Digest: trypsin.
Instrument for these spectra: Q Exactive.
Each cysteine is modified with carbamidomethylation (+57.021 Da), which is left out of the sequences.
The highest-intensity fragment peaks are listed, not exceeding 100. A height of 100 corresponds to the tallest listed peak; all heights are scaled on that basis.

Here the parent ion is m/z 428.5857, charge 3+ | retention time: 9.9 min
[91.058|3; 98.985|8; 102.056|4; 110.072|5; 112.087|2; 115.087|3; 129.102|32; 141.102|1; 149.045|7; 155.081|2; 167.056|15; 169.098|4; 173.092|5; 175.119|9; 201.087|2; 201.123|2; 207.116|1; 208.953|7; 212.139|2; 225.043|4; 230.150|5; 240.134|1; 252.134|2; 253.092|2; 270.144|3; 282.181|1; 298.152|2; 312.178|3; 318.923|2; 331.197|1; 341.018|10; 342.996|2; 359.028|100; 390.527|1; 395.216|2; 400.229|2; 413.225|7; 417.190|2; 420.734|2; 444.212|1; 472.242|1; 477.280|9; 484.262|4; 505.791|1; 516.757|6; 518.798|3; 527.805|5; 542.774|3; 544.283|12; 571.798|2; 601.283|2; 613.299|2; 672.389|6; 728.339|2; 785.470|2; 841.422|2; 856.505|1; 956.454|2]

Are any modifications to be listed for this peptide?
No.

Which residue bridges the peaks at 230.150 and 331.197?
Between the peaks lies a gap of 101.047, matching threonine (T), for which the residue mass is 101.048.

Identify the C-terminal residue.
Arginine, i.e. R.

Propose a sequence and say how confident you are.
TKTPALKGSPQR
Probability correct: 99%

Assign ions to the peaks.
112.09 = imm. R-NH3, 175.12 = y1, 212.14 = b2-H2O, 230.15 = b2, 331.20 = b3, 400.23 = y3, 477.28 = y9++, 518.80 = y10-H2O++, 527.81 = y10++, 544.28 = y5, 672.39 = y6, 785.47 = y7, 856.51 = y8

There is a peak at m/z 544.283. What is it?
m/z 544.283 represents y5, namely the last 5 residues (GSPQR), charge 1+.

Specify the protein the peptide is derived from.
Small ribosomal subunit protein uS12 (rpsL, Q0RRS6), residues 19 to 30.